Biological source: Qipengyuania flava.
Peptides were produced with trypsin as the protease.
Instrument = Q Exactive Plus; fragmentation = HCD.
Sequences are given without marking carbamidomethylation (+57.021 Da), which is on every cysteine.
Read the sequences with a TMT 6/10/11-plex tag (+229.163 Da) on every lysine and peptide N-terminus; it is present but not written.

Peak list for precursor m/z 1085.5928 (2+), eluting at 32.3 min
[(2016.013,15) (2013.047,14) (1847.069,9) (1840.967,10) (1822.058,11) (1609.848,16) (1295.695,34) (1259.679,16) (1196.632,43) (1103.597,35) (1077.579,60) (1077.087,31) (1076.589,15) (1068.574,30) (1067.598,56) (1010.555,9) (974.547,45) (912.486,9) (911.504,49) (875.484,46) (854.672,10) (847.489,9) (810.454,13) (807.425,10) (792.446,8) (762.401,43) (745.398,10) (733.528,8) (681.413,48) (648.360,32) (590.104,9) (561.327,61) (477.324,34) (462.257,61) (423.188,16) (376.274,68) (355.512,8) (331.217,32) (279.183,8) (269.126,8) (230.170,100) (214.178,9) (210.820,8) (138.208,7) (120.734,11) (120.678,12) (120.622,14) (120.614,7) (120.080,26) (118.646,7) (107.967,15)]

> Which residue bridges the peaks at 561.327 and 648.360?
Gap 87.033: serine (S), residue mass 87.032.

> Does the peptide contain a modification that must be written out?
No, nothing to report.

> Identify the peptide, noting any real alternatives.
TMVSNLVEGVTEGFTK
Confidence: almost certain, 99%
Lower-ranked matches: nothing close

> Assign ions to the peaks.
y1 +K = 376.274 | y2 +T = 477.324 | y4 +GF = 681.413 | y5 +E = 810.454 | y6 +T = 911.504 | y8 +GV = 1067.598 | y9 +E = 1196.632 | y10 +V = 1295.695 | y13 +SNL = 1609.848 | b1 +T = 331.217 | b2 +M = 462.257 | b3 +V = 561.327 | b4 +S = 648.360 | b5 +N = 762.401 | b6 +L = 875.484 | b7 +V = 974.547 | b8 +E = 1103.597 | b10 +GV = 1259.679 | y5-H2O = 792.446 | a6 = 847.489 | precursor-H2O++ = 1076.589 | precursor-NH3++ = 1077.087 | imm. F = 120.080 | whole tag = 230.170

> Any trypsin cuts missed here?
No missed sites.

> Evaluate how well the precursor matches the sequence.
Calc. m/z 1085.5951, error -2.1 ppm.

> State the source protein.
Large ribosomal subunit protein uL6 (rplF, A0A222ETZ5), residues 70 to 85.